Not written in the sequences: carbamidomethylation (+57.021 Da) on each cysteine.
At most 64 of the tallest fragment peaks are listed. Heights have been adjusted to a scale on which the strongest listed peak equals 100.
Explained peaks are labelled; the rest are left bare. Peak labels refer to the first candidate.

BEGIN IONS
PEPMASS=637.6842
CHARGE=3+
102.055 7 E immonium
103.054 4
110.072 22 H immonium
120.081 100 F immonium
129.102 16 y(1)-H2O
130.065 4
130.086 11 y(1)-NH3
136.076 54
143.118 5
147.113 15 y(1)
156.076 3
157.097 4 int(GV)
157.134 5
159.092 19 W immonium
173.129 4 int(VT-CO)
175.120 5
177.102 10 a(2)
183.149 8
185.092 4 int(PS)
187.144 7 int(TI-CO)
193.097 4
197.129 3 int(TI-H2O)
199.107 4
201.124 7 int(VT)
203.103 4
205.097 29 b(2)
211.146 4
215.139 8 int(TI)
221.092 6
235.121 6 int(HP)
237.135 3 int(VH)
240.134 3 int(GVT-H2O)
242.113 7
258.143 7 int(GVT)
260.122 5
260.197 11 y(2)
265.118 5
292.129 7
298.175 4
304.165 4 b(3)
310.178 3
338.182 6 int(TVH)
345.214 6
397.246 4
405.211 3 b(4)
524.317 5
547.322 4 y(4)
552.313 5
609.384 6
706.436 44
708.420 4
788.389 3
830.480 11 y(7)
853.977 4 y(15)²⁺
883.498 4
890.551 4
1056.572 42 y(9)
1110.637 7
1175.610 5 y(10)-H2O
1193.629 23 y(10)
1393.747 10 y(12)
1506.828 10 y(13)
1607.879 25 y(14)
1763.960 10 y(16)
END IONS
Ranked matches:
  FGVTITVHPEPSVTWLK	99%
Modifications: none
Chemical formula: C91H139N21O24
Precursor mass error: +0.3 ppm
Cleavages seen: 11 of 16
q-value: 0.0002
Taxon: Danio rerio
Measured neutral mass: 1910.031 Da

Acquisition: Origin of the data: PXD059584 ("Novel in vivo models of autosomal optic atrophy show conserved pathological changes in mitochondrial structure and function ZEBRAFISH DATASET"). Taxonomy: Danio rerio. 25 larval heads lysed in LYSE buffer with beads and sonication; iST kit (PreOmics) digestion; C18 nano-LC (Ultimate 3000 RSLCnano) on Q Exactive, HCD; MaxQuant label-free quantification. Sample conditions: material: larval heads. Proteins were proteolysed with trypsin. Mass spectrometer: Q Exactive. Peaks come from MaxQuant's processed lists, in which most multiply charged fragments are given as 1+.